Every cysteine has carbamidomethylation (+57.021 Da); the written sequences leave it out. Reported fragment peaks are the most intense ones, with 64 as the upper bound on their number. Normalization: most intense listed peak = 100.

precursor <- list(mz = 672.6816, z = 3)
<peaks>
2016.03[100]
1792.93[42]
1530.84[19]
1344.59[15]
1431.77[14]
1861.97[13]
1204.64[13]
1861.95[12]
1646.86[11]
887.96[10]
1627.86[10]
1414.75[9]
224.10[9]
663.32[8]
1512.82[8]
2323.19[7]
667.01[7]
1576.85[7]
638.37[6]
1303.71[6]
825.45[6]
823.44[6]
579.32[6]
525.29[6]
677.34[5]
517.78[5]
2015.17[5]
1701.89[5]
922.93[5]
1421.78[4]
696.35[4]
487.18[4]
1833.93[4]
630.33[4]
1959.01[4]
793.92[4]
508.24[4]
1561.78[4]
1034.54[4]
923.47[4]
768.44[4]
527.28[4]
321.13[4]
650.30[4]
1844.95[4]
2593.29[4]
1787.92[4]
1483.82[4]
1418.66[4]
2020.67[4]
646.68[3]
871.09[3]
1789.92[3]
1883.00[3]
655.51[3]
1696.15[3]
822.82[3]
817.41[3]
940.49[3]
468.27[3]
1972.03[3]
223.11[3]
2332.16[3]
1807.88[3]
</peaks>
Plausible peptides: {"GPSFD(-h2o)VQVGLHELLGHGSGK": "toss-up", "GPS(-h2o)FDVQVGLHELLGHGSGK": "long shot"}
Positional isomers that this scan does not fully resolve.
Precursor neutral mass: 2015.023 Da
Annotation (best match):
- 768.44: y8
- 1034.54: y10
- 517.78: y10^2+
- 1204.64: y12
- 1303.71: y13
- 1431.77: y14
- 1530.84: y15
- 1627.86: y16
- 887.96: y17^2+
- 1861.95: y18
- 1959.01: y19
- 1414.75: y14-NH3
- 1512.82: y15-H2O
- 1844.95: y18-NH3
- 224.10: b3-H2O
- 667.01: parent-NH3^3+
- 2016.03: parent

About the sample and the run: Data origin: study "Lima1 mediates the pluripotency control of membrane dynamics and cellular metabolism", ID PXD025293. Sampled organism(s): Mus musculus. Conditions of this sample: treatment: proximity-dependent biotinylation of Lima1 interactors; extract: anti-biotin antibody enrichment of biotinylated peptides. The proteins underwent trypsin digestion. Acquisition was done on timsTOF Pro. Fragment peaks have been charge-reduced to 1+ wherever their charge could be determined.